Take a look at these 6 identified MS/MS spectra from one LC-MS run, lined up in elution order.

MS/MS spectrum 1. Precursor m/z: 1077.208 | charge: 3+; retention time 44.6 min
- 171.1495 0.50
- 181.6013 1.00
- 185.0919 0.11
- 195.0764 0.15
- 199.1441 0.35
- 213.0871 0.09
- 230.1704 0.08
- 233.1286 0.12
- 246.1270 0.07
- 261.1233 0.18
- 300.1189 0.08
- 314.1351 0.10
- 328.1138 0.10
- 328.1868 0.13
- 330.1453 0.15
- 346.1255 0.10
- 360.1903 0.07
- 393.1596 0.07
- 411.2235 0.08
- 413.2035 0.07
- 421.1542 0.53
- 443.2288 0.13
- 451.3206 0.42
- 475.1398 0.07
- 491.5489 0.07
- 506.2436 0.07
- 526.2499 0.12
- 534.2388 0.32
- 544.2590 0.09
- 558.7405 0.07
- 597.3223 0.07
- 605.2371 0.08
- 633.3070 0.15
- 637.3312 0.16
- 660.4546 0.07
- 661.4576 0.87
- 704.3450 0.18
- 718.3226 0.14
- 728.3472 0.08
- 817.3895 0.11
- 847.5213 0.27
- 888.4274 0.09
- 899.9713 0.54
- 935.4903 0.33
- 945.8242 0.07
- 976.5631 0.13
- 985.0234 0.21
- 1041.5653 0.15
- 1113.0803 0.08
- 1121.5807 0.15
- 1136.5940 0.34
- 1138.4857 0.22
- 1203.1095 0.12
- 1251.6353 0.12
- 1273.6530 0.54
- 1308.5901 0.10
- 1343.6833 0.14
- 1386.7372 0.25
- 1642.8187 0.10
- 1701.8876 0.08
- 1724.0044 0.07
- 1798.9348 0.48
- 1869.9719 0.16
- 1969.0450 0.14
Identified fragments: 451.3206 = y1 +K[+304.2071], 661.4576 = y3 +PI, 847.5213 = y5 +GE, 976.5631 = y6 +E, 1136.5940 = y7 +C[+57.0215], 1273.6530 = y8 +H, 637.3312 = y8++, 1386.7372 = y9 +I, 1701.8876 = y12 +DTV, 1798.9348 = y13 +P, 899.9713 = y13++, 1869.9719 = y14 +A, 935.4903 = y14++, 1969.0450 = y15 +V, 985.0234 = y15++, 1041.5653 = y16++ +I, 1121.5807 = y17++ +C[+57.0215], 1203.1095 = y18++ +Y, 1251.6353 = y19++ +P, 1343.6833 = y21++ +PS, 199.1441 = b2 +VV, 328.1868 = b3 +E, 544.2590 = b5 +TD, 728.3472 = b7 +PS, 411.2235 = b4-H2O, 526.2499 = b5-H2O, 171.1495 = a2, 185.0919 = internal-PS, 213.0871 = internal-DP, 233.1286 = internal-PY-CO, 261.1233 = internal-PY, 300.1189 = internal-DPS, 314.1351 = internal-TDP, 328.1138 = internal-ETD-H2O, 346.1255 = internal-ETD, 413.2035 = internal-PDTV, 421.1542 = internal-PYC[+57.0215], 534.2388 = internal-PYC[+57.0215]I, 605.2371 = internal-PSPYC[+57.0215], 633.3070 = internal-PYC[+57.0215]IV, 704.3450 = internal-PYC[+57.0215]IVA, 718.3226 = internal-PSPYC[+57.0215]I
Potential peptides:
- VVETDPSPYC[+57.0215]IVAPDTVIHC[+57.0215]EGEPIK[+304.2071], 99%
Elemental formula: C136[13C]7H226N32[15N]2O46S2; Monoisotopic mass: 3228.6007 Da; Source protein: Transitional endoplasmic reticulum ATPase (Vcp, Q01853); Protein positions: 165-190; Order not shown by the fragments: T4-D5, P6-S7, D15-V17, G22-E23, P24-I25

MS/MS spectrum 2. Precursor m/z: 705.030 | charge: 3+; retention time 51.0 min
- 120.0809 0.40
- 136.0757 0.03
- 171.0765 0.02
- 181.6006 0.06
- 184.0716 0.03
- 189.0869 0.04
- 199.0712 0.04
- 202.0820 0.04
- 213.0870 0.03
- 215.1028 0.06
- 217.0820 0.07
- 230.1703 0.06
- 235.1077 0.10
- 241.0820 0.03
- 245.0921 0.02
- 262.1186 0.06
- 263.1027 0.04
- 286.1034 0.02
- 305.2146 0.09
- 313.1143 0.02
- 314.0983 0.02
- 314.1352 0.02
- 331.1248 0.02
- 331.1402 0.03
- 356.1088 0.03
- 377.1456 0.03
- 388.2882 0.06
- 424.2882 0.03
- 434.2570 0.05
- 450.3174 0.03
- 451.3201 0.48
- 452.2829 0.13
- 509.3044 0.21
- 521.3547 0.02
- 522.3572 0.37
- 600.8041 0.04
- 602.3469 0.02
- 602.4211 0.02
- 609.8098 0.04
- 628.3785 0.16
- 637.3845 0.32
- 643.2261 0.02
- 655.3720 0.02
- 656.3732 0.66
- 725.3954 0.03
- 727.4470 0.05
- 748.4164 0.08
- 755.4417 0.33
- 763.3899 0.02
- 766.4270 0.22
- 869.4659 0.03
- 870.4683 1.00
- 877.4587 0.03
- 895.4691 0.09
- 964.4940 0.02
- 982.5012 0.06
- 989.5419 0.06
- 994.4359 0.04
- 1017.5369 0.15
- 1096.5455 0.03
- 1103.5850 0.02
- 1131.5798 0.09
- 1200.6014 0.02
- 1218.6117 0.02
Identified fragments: 451.3201 = y1 +K[+304.2071], 522.3572 = y2 +A, 637.3845 = y3 +D, 766.4270 = y4 +E, 895.4691 = y5 +E, 982.5012 = y6 +S, 1096.5455 = y7 +N, 452.2829 = b1 +[+304.2071]-F, 509.3044 = b2 +G, 656.3732 = b3 +F, 755.4417 = b4 +V, 870.4683 = b5 +D, 1017.5369 = b6 +F, 1131.5798 = b7 +N, 1218.6117 = b8 +S, 748.4164 = y4-H2O, 877.4587 = y5-H2O, 964.4940 = y6-H2O, 1200.6014 = b8-H2O, 424.2882 = a1, 628.3785 = a3, 727.4470 = a4, 989.5419 = a6, 1103.5850 = a7, 184.0716 = internal-NS-H2O, 189.0869 = internal-SE-CO, 199.0712 = internal-SE-H2O, 202.0820 = internal-NS, 215.1028 = internal-VD, 217.0820 = internal-SE, 235.1077 = internal-DF-CO, 262.1186 = internal-FN, 263.1027 = internal-DF, 313.1143 = internal-NSE-H2O, 331.1248 = internal-NSE, 377.1456 = internal-DFN, 120.0809 = imm(F), 305.2146 = intact tag
Potential peptides:
- [+304.2071]-FGFVDFNSEEDAK[+304.2071], 99%
Elemental formula: C84[13C]14H143N17[15N]4O30; Monoisotopic mass: 2112.0661 Da; Source protein: Nucleolin (Ncl, P09405); Protein positions: 609-621; Order not shown by the fragments: none

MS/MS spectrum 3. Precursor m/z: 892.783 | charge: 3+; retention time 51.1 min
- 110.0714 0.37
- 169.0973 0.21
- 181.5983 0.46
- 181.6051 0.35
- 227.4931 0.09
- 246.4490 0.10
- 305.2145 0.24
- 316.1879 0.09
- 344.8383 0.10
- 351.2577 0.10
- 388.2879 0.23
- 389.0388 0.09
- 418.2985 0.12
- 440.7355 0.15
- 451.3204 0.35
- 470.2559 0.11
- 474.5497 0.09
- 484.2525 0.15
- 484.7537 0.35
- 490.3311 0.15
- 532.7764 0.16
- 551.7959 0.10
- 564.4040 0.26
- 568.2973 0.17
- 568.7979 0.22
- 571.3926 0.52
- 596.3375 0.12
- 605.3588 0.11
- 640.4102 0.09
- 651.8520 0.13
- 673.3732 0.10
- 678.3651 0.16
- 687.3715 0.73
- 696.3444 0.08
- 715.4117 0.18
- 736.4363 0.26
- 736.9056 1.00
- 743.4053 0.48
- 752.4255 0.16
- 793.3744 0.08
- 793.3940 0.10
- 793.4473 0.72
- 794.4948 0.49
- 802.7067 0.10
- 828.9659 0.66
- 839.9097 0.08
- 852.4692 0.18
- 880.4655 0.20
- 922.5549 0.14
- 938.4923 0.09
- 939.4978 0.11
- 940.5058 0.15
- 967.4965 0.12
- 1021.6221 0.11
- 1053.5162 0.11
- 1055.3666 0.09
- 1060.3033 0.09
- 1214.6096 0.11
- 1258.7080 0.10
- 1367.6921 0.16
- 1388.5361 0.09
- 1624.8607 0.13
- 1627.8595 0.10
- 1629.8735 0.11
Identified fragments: 736.4363 = y4, 596.3375 = b3 +[+304.2071]-FGS, 743.4053 = b4 +F, 880.4655 = b5 +H, 440.7355 = b5++, 967.4965 = b6 +S, 484.2525 = b6++, 532.7764 = b7++ +P, 568.2973 = b8++ +A, 839.9097 = b13++, 715.4117 = a4, 852.4692 = a5, 939.4978 = a6, 110.0714 = imm(H), 305.2145 = intact tag, 568.7979 = b8++ isotope
Potential peptides:
- [+304.2071]-FGSFHSPALEDADFDGK[+304.2071]PM, 90%
Elemental formula: C109[13C]14H180N24[15N]4O36S; Monoisotopic mass: 2675.3187 Da; Source protein: EH domain-containing protein 2 (Ehd2, Q8BH64); Protein positions: 42-60; Order not shown by the fragments: F1-S3, L9-D13, F14-D15, G16-M19

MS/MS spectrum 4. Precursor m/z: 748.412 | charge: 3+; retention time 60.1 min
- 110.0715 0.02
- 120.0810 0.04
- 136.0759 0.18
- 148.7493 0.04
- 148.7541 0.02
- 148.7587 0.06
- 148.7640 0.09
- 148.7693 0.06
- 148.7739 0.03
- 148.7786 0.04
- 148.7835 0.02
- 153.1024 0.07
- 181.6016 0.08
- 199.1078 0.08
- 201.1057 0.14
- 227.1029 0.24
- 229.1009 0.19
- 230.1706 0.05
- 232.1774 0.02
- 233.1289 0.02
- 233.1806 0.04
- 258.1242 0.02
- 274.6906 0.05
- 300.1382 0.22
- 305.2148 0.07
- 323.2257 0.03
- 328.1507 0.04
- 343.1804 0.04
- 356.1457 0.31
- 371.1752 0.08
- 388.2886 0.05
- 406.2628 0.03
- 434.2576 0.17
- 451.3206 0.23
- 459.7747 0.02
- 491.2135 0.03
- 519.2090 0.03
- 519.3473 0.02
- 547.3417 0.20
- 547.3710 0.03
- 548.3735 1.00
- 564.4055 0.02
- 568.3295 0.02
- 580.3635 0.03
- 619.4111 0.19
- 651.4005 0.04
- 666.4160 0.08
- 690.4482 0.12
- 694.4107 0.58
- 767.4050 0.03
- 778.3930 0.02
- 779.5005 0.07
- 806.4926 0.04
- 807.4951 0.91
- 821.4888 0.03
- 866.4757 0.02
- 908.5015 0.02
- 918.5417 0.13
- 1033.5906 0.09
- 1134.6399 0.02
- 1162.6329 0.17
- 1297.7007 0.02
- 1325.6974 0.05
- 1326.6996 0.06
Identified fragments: 451.3206 = y1 +K[+304.2071], 548.3735 = y2 +P, 274.6906 = y2++, 619.4111 = y3 +A, 690.4482 = y4 +A, 821.4888 = y5 +M, 918.5417 = y6 +P, 459.7747 = y6++, 434.2576 = b1 +[+304.2071]-E, 547.3417 = b2 +L, 694.4107 = b3 +F, 807.4951 = b4 +L, 1033.5906 = b6 +PE, 1162.6329 = b7 +E, 1325.6974 = b8 +Y, 406.2628 = a1, 519.3473 = a2, 666.4160 = a3, 779.5005 = a4, 1134.6399 = a7, 1297.7007 = a8, 199.1078 = internal-PE-CO, 201.1057 = internal-PM-CO, 227.1029 = internal-PE, 229.1009 = internal-PM, 300.1382 = internal-PMA, 356.1457 = internal-PEE, 371.1752 = internal-PMAA, 519.2090 = internal-PEEY, 120.0810 = imm(F), 136.0759 = imm(Y), 305.2148 = intact tag, 1326.6996 = b8 isotope
Potential peptides:
- [+304.2071]-ELFLPEEYPMAAPK[+304.2071], 99%
Elemental formula: C93[13C]14H165N17[15N]4O28S; Monoisotopic mass: 2242.2205 Da; Source protein: Ubiquitin-conjugating enzyme E2 N (Ube2n, P61089); Protein positions: 55-68; Order not shown by the fragments: P5-E6

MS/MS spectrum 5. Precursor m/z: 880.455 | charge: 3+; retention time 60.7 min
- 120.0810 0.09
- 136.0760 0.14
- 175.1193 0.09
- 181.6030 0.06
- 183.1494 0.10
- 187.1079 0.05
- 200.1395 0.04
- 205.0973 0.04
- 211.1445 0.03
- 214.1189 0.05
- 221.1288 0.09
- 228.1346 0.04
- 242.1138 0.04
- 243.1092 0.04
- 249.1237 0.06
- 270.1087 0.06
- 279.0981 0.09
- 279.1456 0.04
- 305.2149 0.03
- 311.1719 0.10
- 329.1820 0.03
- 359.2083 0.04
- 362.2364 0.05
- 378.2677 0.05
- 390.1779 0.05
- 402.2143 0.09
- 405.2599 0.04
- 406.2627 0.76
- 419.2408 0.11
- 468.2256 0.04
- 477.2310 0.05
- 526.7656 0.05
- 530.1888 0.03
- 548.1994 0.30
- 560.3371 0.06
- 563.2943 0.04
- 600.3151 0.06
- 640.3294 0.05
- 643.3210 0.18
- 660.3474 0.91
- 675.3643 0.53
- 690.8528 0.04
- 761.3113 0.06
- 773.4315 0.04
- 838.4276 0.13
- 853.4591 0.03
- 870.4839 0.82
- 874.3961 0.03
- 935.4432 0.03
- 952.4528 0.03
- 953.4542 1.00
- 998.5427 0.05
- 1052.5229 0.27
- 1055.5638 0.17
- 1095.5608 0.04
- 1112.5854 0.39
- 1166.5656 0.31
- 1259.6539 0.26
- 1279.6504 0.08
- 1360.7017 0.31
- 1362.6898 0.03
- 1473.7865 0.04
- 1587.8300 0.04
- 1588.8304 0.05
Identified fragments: 175.1193 = y1 +R, 419.2408 = y3 +PF, 563.2943 = y5 +GS, 660.3474 = y6 +P, 773.4315 = y7 +I, 870.4839 = y8 +P, 998.5427 = y9 +Q, 1055.5638 = y10 +G, 1112.5854 = y11 +G, 1259.6539 = y12 +F, 1360.7017 = y13 +T, 1473.7865 = y14 +I, 1587.8300 = y15 +N, 406.2627 = b1 +[+304.2071]-T, 560.3371 = b3 +PG, 675.3643 = b4 +D, 838.4276 = b5 +Y, 953.4542 = b6 +D, 1052.5229 = b7 +V, 1166.5656 = b8 +N, 1279.6504 = b9 +I, 402.2143 = y3-NH3, 643.3210 = y6-NH3, 853.4591 = y8-NH3, 1095.5608 = y11-NH3, 935.4432 = b6-H2O, 1362.6898 = b10-H2O, 378.2677 = a1, 183.1494 = internal-PI-CO, 200.1395 = internal-NI-CO, 205.0973 = internal-FG, 211.1445 = internal-PI, 214.1189 = internal-VN, 221.1288 = internal-TF-CO, 228.1346 = internal-NI, 242.1138 = internal-PGS, 243.1092 = internal-GGQ, 249.1237 = internal-TF, 270.1087 = internal-PGD, 279.0981 = internal-DY, 311.1719 = internal-NIT-H2O, 329.1820 = internal-NIT, 390.1779 = internal-FGGQ, 548.1994 = internal-PGDYD, 120.0810 = imm(F), 136.0760 = imm(Y), 305.2149 = intact tag, 1588.8304 = y15 isotope
Potential peptides:
- [+304.2071]-TPGDYDVNITFGGQPIPGSPFR, 99%
Elemental formula: C114[13C]7H180N28[15N]2O36; Monoisotopic mass: 2638.3352 Da; Source protein: Filamin-C (Flnc, Q8VHX6); Protein positions: 1414-1435; Order not shown by the fragments: P2-G3, G18-S19, P20-F21

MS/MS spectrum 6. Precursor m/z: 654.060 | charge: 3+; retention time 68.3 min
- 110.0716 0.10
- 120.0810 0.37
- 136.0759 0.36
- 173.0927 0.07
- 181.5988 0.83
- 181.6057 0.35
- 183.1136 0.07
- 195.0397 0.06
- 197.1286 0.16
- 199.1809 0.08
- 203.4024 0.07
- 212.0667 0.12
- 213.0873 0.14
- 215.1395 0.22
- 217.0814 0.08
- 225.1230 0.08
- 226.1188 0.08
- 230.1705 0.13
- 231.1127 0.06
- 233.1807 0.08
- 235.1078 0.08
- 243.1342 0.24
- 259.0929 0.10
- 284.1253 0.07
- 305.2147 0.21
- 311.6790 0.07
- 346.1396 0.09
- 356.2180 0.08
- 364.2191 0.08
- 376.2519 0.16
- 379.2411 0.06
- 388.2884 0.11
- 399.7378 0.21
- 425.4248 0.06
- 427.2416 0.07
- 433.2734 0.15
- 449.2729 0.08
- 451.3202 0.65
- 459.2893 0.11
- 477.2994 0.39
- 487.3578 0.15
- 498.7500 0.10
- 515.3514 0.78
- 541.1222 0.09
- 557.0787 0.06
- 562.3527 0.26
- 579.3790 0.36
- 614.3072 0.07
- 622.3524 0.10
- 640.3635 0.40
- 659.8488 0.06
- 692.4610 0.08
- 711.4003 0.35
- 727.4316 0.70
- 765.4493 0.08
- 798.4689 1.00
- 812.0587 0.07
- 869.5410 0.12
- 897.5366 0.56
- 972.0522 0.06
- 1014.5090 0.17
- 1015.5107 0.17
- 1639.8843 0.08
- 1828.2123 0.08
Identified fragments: 451.3202 = y1 +K[+304.2071], 579.3790 = y2 +Q, 692.4610 = y3 +L, 515.3514 = b2 +[+304.2071]-PL, 727.4316 = b4 +PD, 798.4689 = b5 +A, 897.5366 = b6 +V, 562.3527 = y2-NH3, 487.3578 = a2, 869.5410 = a6, 284.1253 = internal-PDA, 305.2147 = intact tag
Potential peptides:
- [+304.2071]-PLPDAVLEELQK[+304.2071], 99%
Elemental formula: C77[13C]14H152N16[15N]4O26; Monoisotopic mass: 1959.1538 Da; Source protein: Superkiller complex protein 3 (Skic3, F8VPK0); Protein positions: 1379-1390; Order not shown by the fragments: P1-L2, P3-D4, L7-E9

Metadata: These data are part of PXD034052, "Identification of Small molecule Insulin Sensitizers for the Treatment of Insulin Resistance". This one is from Mus musculus. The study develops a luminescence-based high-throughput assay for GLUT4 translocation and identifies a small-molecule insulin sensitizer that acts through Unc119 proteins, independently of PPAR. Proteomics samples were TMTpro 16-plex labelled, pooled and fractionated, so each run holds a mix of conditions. Sample conditions: multiplex: pooled TMTpro-16plex channels of mixed experimental conditions. The proteins were cleaved with trypsin. Mass spectrometer Orbitrap Eclipse, fragmentation HCD.